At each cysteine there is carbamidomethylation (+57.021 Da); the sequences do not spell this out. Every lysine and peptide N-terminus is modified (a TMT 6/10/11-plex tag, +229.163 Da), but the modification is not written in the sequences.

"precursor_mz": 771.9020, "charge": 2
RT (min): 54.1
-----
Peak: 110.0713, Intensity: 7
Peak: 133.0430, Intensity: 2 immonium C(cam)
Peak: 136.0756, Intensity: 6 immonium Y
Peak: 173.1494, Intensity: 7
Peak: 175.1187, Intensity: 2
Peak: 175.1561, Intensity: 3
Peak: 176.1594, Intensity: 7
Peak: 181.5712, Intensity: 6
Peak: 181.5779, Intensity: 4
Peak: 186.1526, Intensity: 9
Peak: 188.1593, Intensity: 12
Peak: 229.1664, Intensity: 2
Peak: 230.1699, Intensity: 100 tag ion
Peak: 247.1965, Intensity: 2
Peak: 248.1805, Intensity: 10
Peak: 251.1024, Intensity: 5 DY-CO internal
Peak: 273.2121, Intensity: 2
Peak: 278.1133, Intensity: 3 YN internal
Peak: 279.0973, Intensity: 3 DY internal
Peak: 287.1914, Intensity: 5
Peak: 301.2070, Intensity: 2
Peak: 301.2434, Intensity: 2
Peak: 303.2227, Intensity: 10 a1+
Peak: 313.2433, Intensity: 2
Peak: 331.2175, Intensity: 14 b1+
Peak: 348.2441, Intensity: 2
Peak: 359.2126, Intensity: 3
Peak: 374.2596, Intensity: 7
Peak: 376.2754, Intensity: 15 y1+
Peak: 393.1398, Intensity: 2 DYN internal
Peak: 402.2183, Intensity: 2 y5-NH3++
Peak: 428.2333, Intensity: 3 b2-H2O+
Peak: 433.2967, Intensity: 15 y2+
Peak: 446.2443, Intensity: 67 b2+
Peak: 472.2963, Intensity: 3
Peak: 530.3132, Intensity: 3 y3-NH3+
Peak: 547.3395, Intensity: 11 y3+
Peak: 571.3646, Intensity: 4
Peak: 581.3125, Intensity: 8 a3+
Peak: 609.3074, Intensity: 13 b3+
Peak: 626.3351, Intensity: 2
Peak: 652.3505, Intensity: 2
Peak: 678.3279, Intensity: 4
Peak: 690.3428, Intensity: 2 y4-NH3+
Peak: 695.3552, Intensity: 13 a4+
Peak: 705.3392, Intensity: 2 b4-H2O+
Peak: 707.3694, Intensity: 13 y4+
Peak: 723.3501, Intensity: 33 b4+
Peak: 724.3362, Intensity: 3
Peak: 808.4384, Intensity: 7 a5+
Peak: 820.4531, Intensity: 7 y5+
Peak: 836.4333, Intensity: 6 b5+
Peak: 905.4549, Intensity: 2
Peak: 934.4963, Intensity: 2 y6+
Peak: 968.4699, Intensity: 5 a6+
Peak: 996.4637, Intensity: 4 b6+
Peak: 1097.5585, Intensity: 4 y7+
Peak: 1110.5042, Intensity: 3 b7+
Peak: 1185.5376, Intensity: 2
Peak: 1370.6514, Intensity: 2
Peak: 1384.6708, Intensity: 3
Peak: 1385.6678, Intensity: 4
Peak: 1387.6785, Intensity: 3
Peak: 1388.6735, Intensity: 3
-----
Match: TDYNLCNGK
Reliability: high, 99%
Mods: only the fixed ones
Elemental formula: C60[13C]8H109N15[15N]2O21S
Monoisotopic mass: 1541.7914 Da
Share of listed intensity explained: 74%
Cleavages seen: 8 of 8
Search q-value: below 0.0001
Measured neutral mass: 1541.789 Da
Order not fixed by the main ion series: none

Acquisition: The biological material was derived from Mus musculus. Proteins were digested with trypsin. The instrument was Orbitrap Eclipse, and the fragmentation method was HCD.